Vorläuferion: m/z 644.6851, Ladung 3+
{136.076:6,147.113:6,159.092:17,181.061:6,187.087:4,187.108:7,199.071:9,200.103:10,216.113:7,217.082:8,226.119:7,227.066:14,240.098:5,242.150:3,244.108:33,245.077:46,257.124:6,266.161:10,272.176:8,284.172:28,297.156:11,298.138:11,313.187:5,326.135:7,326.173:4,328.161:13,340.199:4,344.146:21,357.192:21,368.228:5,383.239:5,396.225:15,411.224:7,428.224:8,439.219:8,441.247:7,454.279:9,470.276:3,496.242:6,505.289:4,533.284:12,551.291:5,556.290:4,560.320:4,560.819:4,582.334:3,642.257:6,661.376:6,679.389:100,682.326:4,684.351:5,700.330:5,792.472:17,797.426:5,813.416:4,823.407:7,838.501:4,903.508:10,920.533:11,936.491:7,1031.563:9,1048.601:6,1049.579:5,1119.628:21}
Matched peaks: y1 +K 147.113, y2 +H 284.172, y3 +V 383.239, y4 +A 454.279, y5 +Q 582.334, y6 +P 679.389, y6^2 340.199, y7 +I 792.472, y8 +Q 920.533, y9 +Q 1048.601, y10 +A 1119.628, y10^2 560.320, b2 +ED 245.077, b3 +V 344.146, b6 +LGW 700.330, b7 +I 813.416, y2-H2O 266.161, y8-NH3 903.508, y9-NH3 1031.563, b2-H2O 227.066, b3-H2O 326.135, b4-H2O 439.219, b5-H2O 496.242, b6-H2O 682.326, a2 217.082, internal AQ 200.103, internal GW-CO 216.113, internal PQ 226.119, internal QI 242.150, internal GW 244.108, internal QQ 257.124, internal PQA 297.156, internal IAQ 313.187, internal AQQ 328.161, internal LGW 357.192, internal PQAV 396.225, internal IAQQ 441.247, internal LGWI 470.276, internal PQAVH 533.284, imm W 159.092, y10^2+i 560.819
Leading candidate: EDVLGWIAQQIPQAVHK 99%
Calculated monoisotopic mass: 1931.0265 Da | Error: +3.6 ppm | Explained intensity: 80% | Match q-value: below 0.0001 | Observed mass: 1931.033 Da | Order not shown by the fragments: E1-D2, L4-W6

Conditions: Cleavage enzyme: trypsin. Which fragmentation method? HCD.